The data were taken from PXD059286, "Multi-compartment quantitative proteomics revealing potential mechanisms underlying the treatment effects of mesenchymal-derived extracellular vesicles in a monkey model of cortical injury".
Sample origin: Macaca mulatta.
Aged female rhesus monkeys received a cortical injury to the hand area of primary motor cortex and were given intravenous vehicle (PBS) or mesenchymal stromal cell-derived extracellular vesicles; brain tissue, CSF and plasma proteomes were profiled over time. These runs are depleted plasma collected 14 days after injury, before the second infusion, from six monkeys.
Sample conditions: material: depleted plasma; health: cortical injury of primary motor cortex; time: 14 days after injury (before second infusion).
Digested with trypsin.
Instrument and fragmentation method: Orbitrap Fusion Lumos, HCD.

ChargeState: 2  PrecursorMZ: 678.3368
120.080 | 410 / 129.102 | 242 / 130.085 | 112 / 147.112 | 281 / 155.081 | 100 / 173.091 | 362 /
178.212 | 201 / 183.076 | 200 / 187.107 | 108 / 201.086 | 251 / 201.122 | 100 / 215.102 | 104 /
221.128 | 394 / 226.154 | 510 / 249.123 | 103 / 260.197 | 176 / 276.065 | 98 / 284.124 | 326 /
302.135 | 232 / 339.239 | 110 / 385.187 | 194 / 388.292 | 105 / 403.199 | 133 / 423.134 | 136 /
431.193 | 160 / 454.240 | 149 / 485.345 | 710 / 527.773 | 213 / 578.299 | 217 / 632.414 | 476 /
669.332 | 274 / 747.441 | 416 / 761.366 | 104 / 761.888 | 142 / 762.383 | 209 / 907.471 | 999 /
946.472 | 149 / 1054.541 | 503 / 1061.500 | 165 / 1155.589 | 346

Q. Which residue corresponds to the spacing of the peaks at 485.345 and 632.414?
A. The gap equals 147.069 and corresponds to phenylalanine (F), which has a residue mass of 147.068.

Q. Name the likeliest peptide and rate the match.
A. EATFC[Carbamidomethyl]DFPKIK
Estimated confidence: near certain

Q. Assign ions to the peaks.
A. immonium F (120.080), y1-H2O (129.102), y1-NH3 (130.085), y1 (147.112), a2 (173.091), b2-H2O (183.076), b2 (201.086), TF-CO internal (221.128), PK internal (226.154), TF internal (249.123), y2 (260.197), C[Carbamidomethyl]D internal (276.065), b3-H2O (284.124), b3 (302.135), PKI internal (339.239), y3 (388.292), FC[Carbamidomethyl]D internal (423.134), b4-H2O (431.193), y7++ (454.240), y4 (485.345), y8++ (527.773), y9++ (578.299), y5 (632.414), precursor-H2O++ (669.332), y6 (747.441), y7 (907.471), y8 (1054.541), y9 (1155.589)